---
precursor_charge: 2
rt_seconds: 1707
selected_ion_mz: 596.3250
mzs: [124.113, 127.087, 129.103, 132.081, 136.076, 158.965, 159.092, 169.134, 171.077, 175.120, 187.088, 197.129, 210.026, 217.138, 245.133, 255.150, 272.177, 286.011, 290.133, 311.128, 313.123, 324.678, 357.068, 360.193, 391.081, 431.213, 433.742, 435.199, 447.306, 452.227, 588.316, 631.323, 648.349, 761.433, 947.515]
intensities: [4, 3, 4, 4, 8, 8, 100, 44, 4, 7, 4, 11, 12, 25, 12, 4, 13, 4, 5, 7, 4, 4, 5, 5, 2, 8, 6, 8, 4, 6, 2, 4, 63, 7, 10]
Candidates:
- LMWIPVYGGR (prob. 0.99)
Mods: none
Intensity explained: 76%
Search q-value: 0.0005
From protein: Collagen alpha-1(XIV) chain (COL14A1, A0A9L0RD15)
Residues: 656-665
Protein's organism: Equus caballus
Identified fragments:
136.076 → imm Y
159.092 → imm W
169.134 → int PV-CO
175.120 → y1
197.129 → int PV
217.138 → a2
245.133 → b2
324.678 → y6 2+
360.193 → int PVY
431.213 → b3
435.199 → y4-NH3
452.227 → y4
631.323 → y6-NH3
648.349 → y6
761.433 → y7
947.515 → y8

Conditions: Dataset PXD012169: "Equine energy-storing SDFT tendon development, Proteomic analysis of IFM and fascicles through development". The specimen is from Equus caballus. Recorded for this sample: material: superficial digital flexor tendon interfascicular matrix. Digestion enzyme: trypsin. Instrument = Q Exactive.